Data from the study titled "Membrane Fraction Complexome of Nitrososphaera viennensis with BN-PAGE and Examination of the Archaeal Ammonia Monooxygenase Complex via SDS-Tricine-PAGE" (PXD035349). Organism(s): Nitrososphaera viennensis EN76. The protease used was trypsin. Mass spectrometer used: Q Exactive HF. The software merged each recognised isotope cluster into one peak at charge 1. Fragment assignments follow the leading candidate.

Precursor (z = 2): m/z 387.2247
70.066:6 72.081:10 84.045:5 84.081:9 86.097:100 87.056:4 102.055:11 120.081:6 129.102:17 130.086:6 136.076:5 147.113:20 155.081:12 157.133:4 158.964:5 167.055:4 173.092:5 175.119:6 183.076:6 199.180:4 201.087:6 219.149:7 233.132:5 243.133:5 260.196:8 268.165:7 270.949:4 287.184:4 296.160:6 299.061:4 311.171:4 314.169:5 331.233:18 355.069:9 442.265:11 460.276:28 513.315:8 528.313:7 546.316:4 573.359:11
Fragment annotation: {"86.097": "L/I immonium", "460.276": "y4", "147.113": "y1", "331.233": "y3", "129.102": "y1-H2O", "102.055": "a1", "442.265": "y4-H2O", "573.359": "y5", "84.081": "K-NH3 immonium", "260.196": "y2", "130.086": "y1-NH3", "183.076": "b2-H2O", "201.087": "b2", "296.160": "b3-H2O", "243.133": "IE internal", "84.045": "E-H2O immonium", "173.092": "a2", "314.169": "b3", "287.184": "y5 2+"}
Peptide: EAIEALK
Confidence: 0.65
Competing matches: EAIEAIK (prob. 0.35)
Neutral mass: 772.435 Da